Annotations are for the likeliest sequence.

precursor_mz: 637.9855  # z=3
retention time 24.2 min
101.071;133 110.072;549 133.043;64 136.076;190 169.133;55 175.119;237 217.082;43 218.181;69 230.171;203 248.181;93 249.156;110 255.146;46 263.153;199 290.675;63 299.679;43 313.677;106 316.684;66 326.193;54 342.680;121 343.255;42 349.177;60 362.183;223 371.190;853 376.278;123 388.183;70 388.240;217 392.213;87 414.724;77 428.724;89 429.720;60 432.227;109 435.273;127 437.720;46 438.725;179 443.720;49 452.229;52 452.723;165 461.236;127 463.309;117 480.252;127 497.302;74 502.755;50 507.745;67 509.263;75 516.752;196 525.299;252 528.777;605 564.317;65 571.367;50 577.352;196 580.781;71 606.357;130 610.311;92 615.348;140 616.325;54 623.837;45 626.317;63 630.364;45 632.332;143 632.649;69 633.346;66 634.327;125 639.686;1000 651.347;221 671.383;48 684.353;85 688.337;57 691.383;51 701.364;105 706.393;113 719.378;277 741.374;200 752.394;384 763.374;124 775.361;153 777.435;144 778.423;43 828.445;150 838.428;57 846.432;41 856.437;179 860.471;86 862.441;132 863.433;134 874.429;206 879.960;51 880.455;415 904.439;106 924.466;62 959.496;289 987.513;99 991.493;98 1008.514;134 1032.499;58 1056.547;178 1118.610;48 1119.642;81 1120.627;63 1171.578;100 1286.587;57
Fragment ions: 371.190 [b5^2] | 110.072 [Imm-H] | 880.455 [y7] | 752.394 [y6] | 525.299 [b3] | 175.119 [y1] | 362.183 [b5-18^2] | 651.347 [y5] | 388.240 [b2] | 230.171 [cleaved tag] | 741.374 [b5] | 263.153 [b3^2] | 516.752 [b7^2] | 136.076 [Imm-Y] | 452.723 [b6^2] | 863.433 [y7-17] | 1008.514 [y8] | 101.071 [Imm-Q] | 862.441 [y7-18] | 435.273 [y3] | 313.677 [b4^2] | 904.439 [b6] | 1171.578 [y9] | 991.493 [y8-17] | 497.302 [a3] | 580.781 [b8^2] | 507.745 [b7-18^2] | 564.317 [y4] | 1032.499 [b7] | 443.720 [b6-18^2] | 217.082 [int. TD]
Putative peptide: [TMT6plex]-SAHTDYQQTSEFIR
Estimated probability: 0.99
Mods: a TMT 6/10/11-plex tag on the N-terminus | Molecular formula: C80[13C]4H127N22[15N]O28 | Mass error: +1.1 ppm | Explained intensity: 43% | Bond coverage: 11 of 13 | Source protein: Cleavage and polyadenylation specific factor 3 (Cpsf3, A0A8I5ZTR8) | Species: Rattus norvegicus | Measured neutral mass: 1910.935 Da | Order not shown by the fragments: S1-A2, F12-I13

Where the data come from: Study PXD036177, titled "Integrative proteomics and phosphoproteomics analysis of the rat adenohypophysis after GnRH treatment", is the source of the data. Sampled organism(s): Rattus norvegicus. The digesting enzyme was trypsin. Fragmentation: HCD; instrument: Q Exactive HF.